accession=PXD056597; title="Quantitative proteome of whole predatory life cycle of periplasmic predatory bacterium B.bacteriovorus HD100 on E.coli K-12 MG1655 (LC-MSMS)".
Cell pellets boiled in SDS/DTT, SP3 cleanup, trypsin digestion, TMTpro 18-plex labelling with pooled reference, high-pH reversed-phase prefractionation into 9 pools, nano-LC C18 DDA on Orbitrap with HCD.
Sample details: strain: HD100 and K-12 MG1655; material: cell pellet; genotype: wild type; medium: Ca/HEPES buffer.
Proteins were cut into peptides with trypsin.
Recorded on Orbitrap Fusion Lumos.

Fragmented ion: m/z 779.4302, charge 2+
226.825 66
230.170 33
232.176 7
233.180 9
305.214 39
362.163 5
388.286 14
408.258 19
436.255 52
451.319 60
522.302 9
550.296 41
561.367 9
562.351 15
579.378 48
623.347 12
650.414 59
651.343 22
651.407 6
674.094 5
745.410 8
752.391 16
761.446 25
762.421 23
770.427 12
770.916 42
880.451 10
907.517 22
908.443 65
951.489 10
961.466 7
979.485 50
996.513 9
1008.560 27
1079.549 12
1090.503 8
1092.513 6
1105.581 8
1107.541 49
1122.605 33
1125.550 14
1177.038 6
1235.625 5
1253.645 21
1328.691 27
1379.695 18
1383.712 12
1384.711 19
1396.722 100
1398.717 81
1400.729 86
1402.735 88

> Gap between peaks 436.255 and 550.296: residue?
The distance between the peaks is 114.041, which fits the residue mass of asparagine (N), 114.043.

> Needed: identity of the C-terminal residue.
K (lysine).

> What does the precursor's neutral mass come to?
1556.846 Da = 2 × (m/z − 1.00728).

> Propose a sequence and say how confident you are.
1. (+304.21)-MNTEQAQK(+304.21), high, 99%

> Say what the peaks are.
451.319 y1 | 579.378 y2 | 650.414 y3 | 907.517 y5 | 1008.560 y6 | 1122.605 y7 | 436.255 b1 | 550.296 b2 | 651.343 b3 | 908.443 b5 | 979.485 b6 | 1107.541 b7 | 561.367 y2-H2O | 562.351 y2-NH3 | 761.446 y4-NH3 | 1105.581 y7-NH3 | 961.466 b6-H2O | 1090.503 b7-NH3 | 408.258 a1 | 522.302 a2 | 623.347 a3 | 880.451 a5 | 951.489 a6 | 1079.549 a7 | 770.427 parent-H2O++ | 770.916 parent-NH3++ | 305.214 whole tag

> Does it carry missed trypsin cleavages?
There are none.

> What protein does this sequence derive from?
Tetratricopeptide repeat protein (Bd0043, Q6MRN2), residues 240 to 247.

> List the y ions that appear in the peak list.
y1, y2, y3, y5, y6 and y7.

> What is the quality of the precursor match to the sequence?
Calculation gives m/z 779.4312, hence an error of -1.2 ppm.